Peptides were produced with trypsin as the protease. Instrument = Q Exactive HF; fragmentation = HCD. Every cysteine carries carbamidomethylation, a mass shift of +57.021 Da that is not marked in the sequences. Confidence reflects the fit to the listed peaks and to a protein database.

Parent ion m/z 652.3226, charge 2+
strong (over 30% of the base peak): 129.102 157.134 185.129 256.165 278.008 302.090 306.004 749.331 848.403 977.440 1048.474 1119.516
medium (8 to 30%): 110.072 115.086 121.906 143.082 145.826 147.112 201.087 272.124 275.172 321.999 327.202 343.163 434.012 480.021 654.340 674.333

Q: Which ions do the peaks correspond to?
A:
| m/z | ion |
|---|---|
| 749.331 | y6 |
| 185.129 | b2 |
| 256.165 | b3 |
| 848.403 | y7 |
| 977.440 | y8 |
| 157.134 | a2 |
| 1119.516 | y10 |
| 129.102 | y1-H2O |
| 1048.474 | y9 |
| 272.124 | AAE internal |
| 143.082 | AA internal |
| 147.112 | y1 |
| 327.202 | b4 |
| 275.172 | y2 |
| 115.086 | AA-CO internal |
| 201.087 | AE internal |
| 343.163 | AAAE internal |

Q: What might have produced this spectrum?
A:
* LAAAEVSEEEQK (0.99)

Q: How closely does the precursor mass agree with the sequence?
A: The computed m/z is 652.3224; the error is therefore +0.2 ppm.

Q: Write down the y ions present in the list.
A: y1, y2, y6, y7, y8, y9 and y10.

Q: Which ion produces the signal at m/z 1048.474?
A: m/z 1048.474 = y9; the last 9 residues (AEVSEEEQK), charge 1+.